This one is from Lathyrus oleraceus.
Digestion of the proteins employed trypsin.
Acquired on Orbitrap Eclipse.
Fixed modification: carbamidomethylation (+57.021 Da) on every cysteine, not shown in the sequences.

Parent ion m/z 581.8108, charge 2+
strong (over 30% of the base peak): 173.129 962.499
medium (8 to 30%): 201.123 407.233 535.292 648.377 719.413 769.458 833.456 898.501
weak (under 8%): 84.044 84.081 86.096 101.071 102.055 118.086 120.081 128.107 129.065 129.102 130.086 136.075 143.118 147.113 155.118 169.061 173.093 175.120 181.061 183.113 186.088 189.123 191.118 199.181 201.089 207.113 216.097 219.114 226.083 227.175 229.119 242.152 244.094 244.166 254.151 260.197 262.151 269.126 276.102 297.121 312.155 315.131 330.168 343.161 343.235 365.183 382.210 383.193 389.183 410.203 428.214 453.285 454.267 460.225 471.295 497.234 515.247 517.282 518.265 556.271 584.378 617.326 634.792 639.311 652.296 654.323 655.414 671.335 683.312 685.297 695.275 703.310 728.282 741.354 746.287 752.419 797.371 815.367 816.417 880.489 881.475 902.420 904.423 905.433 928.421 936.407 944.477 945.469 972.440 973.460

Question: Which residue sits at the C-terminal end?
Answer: The residue is lysine (K).

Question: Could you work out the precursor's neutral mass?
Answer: First m/z − 1.00728, then × 2: 1161.607 Da.

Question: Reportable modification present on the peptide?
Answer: Yes, the peptide has oxidation on M8.

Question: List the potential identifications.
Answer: TVENALQM(ox)LK, probability 0.99

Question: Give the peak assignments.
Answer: imm. E-H2O at 84.044; imm. K-NH3 at 84.081; imm. L/I at 86.096; imm. Q at 101.071; imm. E at 102.055; y(1)-H2O at 129.102; y(1)-NH3 at 130.086; y(1) at 147.113; a(2) at 173.129; b(2)-H2O at 183.113; NA internal at 186.088; b(2) at 201.123; EN-CO internal at 216.097; EN-H2O internal at 226.083; VE internal at 229.119; LQ internal at 242.152; EN internal at 244.094; y(2) at 260.197; QM(ox) internal at 276.102; ENA-H2O internal at 297.121; b(3)-H2O at 312.155; ENA internal at 315.131; b(3) at 330.168; VEN internal at 343.161; y(3)-CH4SO at 343.235; LQM(ox) internal at 389.183; y(3) at 407.233; ENAL internal at 428.214; ALQM(ox) internal at 460.225; y(4)-CH4SO at 471.295; b(5)-H2O at 497.234; b(5) at 515.247; y(4)-H2O at 517.282; y(4)-NH3 at 518.265; y(4) at 535.292; y(5)-CH4SO at 584.378; y(5) at 648.377; y(6)-CH4SO at 655.414; y(6) at 719.413; y(7)-CH4SO at 769.458; y(7) at 833.456; y(8)-CH4SO at 898.501; y(8)-NH3 at 945.469; y(8) at 962.499